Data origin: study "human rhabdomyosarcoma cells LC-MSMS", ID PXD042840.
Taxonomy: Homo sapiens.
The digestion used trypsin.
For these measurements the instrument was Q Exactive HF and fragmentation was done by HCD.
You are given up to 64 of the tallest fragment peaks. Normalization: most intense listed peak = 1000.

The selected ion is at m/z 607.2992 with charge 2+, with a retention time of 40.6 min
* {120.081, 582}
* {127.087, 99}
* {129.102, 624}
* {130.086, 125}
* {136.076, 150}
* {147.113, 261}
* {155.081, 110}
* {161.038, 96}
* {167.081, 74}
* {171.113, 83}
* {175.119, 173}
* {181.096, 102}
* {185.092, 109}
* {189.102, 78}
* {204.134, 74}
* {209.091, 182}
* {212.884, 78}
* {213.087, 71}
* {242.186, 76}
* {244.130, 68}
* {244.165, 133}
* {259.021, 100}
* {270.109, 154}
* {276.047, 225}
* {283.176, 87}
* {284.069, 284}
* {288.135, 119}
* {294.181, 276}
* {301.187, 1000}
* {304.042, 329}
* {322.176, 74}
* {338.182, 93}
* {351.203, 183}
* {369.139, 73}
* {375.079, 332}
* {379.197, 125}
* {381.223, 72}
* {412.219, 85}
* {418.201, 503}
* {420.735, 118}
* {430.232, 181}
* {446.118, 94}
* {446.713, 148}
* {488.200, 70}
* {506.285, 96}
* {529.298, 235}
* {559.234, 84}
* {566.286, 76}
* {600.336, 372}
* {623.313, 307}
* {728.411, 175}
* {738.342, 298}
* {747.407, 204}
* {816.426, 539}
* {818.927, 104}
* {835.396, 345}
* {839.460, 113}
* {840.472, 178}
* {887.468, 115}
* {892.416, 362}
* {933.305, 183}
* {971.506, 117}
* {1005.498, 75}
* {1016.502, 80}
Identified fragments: imm F = 120.08; y1-H2O+ = 129.10; y1-NH3+ = 130.09; y1+ = 147.11; a2+ = 181.10; b2+ = 209.09; internal GPD = 270.11; y2+ = 294.18; b3+ = 322.18; y3+ = 351.20; b4+ = 379.20; y8++ = 418.20; y9++ = 446.71; y5+ = 566.29; y6+ = 623.31; y7+ = 738.34; y8+ = 835.40; y9+ = 892.42; y10+ = 1005.50
Rank 1: (-17.03)-QPLGPDGSQGFK
Probability correct: 99%
Also possible: n/a
Formula: C54H80N14O18
Calculated monoisotopic mass: 1212.5775 Da
Matched intensity: 40%
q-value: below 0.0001
Protein: SUZ RNA-binding domain-containing (SZRD1, Q7Z422)
Measured neutral mass: 1212.584 Da
Order not shown by the fragments: Q1-P2, S8-Q9